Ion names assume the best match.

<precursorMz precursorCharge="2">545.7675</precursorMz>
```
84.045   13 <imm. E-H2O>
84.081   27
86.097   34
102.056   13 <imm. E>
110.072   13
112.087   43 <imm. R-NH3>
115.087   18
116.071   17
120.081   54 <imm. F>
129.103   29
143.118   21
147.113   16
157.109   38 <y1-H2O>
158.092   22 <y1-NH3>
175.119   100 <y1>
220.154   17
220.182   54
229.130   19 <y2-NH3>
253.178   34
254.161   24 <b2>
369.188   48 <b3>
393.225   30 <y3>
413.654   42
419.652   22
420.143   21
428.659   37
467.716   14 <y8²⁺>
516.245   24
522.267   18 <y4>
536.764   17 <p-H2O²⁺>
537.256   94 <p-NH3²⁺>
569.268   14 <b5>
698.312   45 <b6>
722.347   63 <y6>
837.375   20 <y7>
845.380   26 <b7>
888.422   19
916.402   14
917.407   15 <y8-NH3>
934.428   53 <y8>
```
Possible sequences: {"RPDAEEFAR": 0.99}
Modifications: none; Theoretical neutral mass: 1089.5203 Da; Error: +0.1 ppm; Bonds covered: 7 of 8; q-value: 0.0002; Residues whose order the peaks leave open: A4-E5

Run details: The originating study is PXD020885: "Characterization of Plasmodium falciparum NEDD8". The specimen is from Saccharomyces cerevisiae. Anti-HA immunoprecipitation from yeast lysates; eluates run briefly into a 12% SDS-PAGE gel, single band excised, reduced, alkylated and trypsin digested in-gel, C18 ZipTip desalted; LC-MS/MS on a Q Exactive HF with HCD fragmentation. The sample: strain: BY4741; material: anti-HA immunoprecipitate of cell lysate; genotype: rub1 deletion expressing HA-tagged P. falciparum NEDD8; treatment: anti-HA immunoprecipitation; medium: YPD; extract: in-gel tryptic digest. The sample was digested using trypsin. MS/MS on Q Exactive HF, fragmentation by HCD.